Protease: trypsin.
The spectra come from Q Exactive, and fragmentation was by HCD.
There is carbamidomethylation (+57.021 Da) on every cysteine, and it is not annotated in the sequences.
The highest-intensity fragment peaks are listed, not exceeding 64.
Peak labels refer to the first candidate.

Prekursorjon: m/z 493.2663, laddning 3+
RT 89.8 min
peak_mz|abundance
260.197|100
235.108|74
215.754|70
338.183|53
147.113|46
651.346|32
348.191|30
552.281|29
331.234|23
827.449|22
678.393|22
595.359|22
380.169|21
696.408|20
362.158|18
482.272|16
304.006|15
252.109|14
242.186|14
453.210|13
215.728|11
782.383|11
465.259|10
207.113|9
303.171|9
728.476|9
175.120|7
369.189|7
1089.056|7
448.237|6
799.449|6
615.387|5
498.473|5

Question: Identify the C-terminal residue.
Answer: That is arginine (R).

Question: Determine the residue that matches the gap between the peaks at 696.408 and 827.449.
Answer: A difference of 131.041 is observed; it matches methionine (M), residue mass 131.040.

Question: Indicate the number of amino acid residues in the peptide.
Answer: Residue count: 12.

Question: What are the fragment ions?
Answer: 175.12 -> y1 +R, 338.18 -> y2 +Y, 453.21 -> y3 +D, 552.28 -> y4 +V, 651.35 -> y5 +V, 782.38 -> y6 +M, 369.19 -> b3 +RPD, 482.27 -> b4 +L, 595.36 -> b5 +L, 696.41 -> b6 +T, 827.45 -> b7 +M, 678.39 -> b6-H2O, 799.45 -> a7

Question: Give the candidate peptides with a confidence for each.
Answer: RPDLLTMVVDYR, very high, 99%

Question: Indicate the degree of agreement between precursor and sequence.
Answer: Calculation gives m/z 493.2659, hence an error of +0.8 ppm.

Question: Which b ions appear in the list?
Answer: b3, b4, b5, b6 and b7.

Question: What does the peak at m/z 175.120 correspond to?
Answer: The peak at m/z 175.120 is y1: the last residue (R), charge 1+.

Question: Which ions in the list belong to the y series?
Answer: y1, y2, y3, y4, y5 and y6.